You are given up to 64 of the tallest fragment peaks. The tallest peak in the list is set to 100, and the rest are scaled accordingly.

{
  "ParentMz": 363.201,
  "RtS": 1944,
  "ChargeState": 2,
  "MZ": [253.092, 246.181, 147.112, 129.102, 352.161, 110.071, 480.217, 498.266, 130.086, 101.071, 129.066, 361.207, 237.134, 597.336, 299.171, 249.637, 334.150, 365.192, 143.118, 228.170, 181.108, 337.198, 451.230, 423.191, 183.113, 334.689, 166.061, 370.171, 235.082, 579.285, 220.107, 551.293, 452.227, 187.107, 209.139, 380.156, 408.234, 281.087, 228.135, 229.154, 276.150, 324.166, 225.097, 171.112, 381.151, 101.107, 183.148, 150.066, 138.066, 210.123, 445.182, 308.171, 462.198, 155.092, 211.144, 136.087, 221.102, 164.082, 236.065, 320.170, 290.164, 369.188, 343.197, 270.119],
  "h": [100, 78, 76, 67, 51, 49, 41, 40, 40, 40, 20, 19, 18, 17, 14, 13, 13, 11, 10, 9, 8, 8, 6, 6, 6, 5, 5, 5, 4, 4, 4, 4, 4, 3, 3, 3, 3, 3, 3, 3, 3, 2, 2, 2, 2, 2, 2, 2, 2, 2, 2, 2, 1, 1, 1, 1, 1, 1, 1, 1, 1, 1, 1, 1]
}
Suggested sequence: GAVHDVK
Probability correct: 0.99
Monoisotopic mass: 724.3868 Da | Share of listed intensity explained: 90% | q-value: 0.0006 | Protein: Dermcidin (DCD, P81605) | Residues: 97-103 | Residues whose order the peaks leave open: none
Peak identities: y1 (147.11), y2 (246.18), y3 (361.21), y4 (498.27), y4++ (249.64), y5 (597.34), y5++ (299.17), y6++ (334.69), b2 (129.07), b3 (228.14), b4 (365.19), b5 (480.22), b6 (579.29), y1-H2O (129.10), y1-NH3 (130.09), y2-H2O (228.17), y2-NH3 (229.15), y3-H2O (343.20), y5-H2O++ (290.16), b3-H2O (210.12), a2 (101.07), a4 (337.20), a5 (452.23), a6 (551.29), AV-CO internal (143.12), AV internal (171.11), VH-CO internal (209.14), HD-CO internal (225.10), VH internal (237.13), HD internal (253.09), AVH internal (308.17), VHD internal (352.16), VHDV internal (451.23), K immonium (101.11), H immonium (110.07)

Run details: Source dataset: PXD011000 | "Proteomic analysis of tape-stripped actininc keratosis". Biological source: Homo sapiens. Protein digestion was performed with trypsin. Fragmentation was carried out by HCD, with Q Exactive as the instrument.